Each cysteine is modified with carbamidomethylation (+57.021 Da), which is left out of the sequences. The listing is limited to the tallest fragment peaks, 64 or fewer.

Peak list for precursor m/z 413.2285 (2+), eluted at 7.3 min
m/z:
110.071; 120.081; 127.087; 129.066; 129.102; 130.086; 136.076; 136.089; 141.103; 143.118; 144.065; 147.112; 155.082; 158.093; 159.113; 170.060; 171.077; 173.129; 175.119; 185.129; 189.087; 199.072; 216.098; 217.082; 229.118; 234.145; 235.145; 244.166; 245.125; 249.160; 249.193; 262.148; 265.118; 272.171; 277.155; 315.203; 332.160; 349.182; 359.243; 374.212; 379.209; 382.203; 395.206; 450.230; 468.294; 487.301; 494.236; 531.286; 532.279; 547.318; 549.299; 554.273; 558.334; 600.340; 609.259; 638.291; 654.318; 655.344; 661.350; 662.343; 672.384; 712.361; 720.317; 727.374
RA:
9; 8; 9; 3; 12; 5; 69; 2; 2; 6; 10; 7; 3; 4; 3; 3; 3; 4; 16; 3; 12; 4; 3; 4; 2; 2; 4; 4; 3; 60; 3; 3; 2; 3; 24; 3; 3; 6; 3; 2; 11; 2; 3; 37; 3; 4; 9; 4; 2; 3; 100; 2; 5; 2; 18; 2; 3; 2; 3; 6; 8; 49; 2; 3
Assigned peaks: 136.076 is imm. Y; 158.093 is y_1-17; 171.077 is TS-18 internal; 175.119 is y_1; 189.087 is TS internal; 245.125 is y_2-17; 249.160 is a_2; 262.148 is y_2; 277.155 is b_2; 332.160 is y_3-17; 349.182 is y_3; 450.230 is y_4; 531.286 is y_5-18; 549.299 is y_5; 712.361 is y_6
Assignment: IYVTSSR
Match probability: 0.99
PTMs: none
Explained intensity: 64%
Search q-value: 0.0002
Neutral mass: 824.442 Da
Stretches of unproven order: none

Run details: Organism of origin: Scophthalmus maximus. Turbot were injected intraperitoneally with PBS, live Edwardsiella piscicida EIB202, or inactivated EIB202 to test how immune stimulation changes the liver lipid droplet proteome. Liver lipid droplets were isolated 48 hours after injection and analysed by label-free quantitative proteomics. Sample conditions: material: liver lipid droplets; time: 48 hours post-injection; treatment: PBS injection (control). Enzymatic digestion was performed using trypsin. Note that the data were acquired on Q Exactive HF with HCD fragmentation.